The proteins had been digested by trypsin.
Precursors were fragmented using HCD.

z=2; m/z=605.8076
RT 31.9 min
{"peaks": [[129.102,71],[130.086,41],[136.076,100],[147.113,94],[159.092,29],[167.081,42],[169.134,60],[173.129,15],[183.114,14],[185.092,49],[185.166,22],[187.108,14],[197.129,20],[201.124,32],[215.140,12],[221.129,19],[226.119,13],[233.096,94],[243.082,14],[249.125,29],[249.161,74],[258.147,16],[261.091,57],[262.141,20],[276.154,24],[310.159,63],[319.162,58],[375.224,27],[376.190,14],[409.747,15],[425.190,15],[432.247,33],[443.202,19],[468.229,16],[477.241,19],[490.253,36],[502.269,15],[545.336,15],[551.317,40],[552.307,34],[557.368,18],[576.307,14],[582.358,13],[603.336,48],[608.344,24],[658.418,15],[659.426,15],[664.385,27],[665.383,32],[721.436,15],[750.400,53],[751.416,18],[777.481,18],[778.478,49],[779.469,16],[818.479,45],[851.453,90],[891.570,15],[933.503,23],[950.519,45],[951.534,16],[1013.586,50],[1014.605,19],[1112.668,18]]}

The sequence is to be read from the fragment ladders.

Precursor at m/z 605.8076 and 2+, hence neutral mass 1209.601 Da.

y series (read from the C-terminus; start 19.018, water plus a proton):
y1 147.113: +128.095 = K
y2 276.154: +129.041 = E
y3 375.224: +99.070 = V
y4 490.253: +115.029 = D
y5 603.336: +113.083 = L/I
y6 750.400: +147.064 = F
y7 851.453: +101.053 = T
y8 950.519: +99.066 = V
Delta mass, final y ion to intact peptide (MH+): 260.09 = a gap, perhaps E + M

These steps get as far as <260.09>VTFLDVEK, leaving the gaps open. Each L may be isoleucine.

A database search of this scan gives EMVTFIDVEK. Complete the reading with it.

EM accounts for the 260.09 gap (calc. 260.083).
Whole peptide: calculated 1209.595 Da, measured 1209.601.

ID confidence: 99%
Annotation: 147.113 -> y1 +K, 276.154 -> y2 +E, 375.224 -> y3 +V, 490.253 -> y4 +D, 603.336 -> y5 +I, 750.400 -> y6 +F, 851.453 -> y7 +T, 950.519 -> y8 +V, 261.091 -> b2 +EM, 129.102 -> y1-H2O, 130.086 -> y1-NH3, 258.147 -> y2-H2O, 933.503 -> y8-NH3, 243.082 -> b2-H2O, 233.096 -> a2, 376.190 -> int(FID)